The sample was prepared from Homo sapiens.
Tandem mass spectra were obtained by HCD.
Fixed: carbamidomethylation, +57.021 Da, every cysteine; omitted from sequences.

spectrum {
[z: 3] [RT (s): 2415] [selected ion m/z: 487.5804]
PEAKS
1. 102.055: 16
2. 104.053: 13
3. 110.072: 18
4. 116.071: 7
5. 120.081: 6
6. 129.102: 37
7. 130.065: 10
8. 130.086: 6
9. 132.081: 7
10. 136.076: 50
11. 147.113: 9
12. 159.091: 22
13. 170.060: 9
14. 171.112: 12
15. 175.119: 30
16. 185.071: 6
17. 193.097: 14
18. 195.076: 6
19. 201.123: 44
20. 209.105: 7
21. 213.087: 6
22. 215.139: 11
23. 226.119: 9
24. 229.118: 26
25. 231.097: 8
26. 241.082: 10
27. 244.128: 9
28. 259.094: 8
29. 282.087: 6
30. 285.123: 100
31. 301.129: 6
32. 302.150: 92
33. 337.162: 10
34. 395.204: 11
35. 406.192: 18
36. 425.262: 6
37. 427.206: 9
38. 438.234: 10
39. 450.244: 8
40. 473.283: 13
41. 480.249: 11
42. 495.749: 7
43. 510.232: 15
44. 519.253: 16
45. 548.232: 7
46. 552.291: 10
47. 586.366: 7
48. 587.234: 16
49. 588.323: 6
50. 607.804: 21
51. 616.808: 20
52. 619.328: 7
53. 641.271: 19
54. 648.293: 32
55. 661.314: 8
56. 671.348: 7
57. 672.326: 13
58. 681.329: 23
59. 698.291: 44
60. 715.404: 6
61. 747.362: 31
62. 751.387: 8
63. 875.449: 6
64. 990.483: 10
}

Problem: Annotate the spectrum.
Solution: immonium E = 102.055 | y1 = 175.119 | a2 = 201.123 | b2 = 229.118 | y7²⁺ = 438.234 | y8²⁺ = 495.749 | y4 = 519.253 | y9²⁺ = 552.291 | y10-H2O²⁺ = 607.804 | y10²⁺ = 616.808 | y5 = 648.293 | y11-H2O²⁺ = 672.326 | y11²⁺ = 681.329 | y6 = 747.362 | y7 = 875.449 | y8 = 990.483

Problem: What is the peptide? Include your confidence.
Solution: VEELDKVESQER - near certain

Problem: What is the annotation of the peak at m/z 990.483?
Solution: m/z 990.483 is due to y8, that is, the last 8 residues (DKVESQER), charge 1+.

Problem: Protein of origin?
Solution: DNA topoisomerase 2-beta (TOP2B, Q02880), residues 1193 to 1204.

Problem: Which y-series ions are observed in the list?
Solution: y1, y4, y5, y6, y7, y8, y9, y10 and y11.

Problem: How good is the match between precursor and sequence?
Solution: The m/z calculates to 487.5791, so the error is +2.7 ppm.